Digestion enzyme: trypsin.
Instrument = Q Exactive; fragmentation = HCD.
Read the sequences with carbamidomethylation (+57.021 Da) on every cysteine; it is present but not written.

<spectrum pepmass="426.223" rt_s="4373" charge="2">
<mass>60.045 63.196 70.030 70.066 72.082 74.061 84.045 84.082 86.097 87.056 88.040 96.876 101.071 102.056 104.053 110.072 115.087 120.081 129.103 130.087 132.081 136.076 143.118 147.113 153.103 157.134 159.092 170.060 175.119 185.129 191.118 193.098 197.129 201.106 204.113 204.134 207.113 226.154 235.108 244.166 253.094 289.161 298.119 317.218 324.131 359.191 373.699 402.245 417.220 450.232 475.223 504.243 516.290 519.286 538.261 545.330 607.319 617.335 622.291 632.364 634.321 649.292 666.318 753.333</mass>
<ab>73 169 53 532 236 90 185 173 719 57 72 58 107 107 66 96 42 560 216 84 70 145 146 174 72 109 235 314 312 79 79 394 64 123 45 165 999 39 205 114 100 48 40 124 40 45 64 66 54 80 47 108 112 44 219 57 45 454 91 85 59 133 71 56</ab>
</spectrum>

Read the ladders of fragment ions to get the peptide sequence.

Converting the precursor at m/z 426.223 (2+) to neutral mass gives 850.431 Da.

y ions: C-terminus first, starting mass water plus a proton (19.018):
y1 175.119: +156.101 = R
y2 289.161: +114.042 = N
y3 402.245: +113.084 = L/I
y4 516.290: +114.045 = N
y5 617.335: +101.045 = T
Last y -> MH+ (whole peptide): 234.10 = possibly A + Y, or F + S, or H + P

Together the steps give {234.10}TNLNR, with each open stretch written as its mass. L stands for leucine or isoleucine, which have the same mass.

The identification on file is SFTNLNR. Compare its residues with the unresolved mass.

- SF: calculated 234.100, observed 234.10
Peptide mass: 850.430 Da (calculated).

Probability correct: 98%
Explained peaks: 60.045 = a1, 74.061 = immonium T, 86.097 = immonium L/I, 87.056 = immonium N, 120.081 = immonium F, 175.119 = y1, 207.113 = a2, 235.108 = b2, 289.161 = y2, 373.699 = y6-H2O^2+, 402.245 = y3, 417.220 = parent-H2O^2+, 516.290 = y4, 617.335 = y5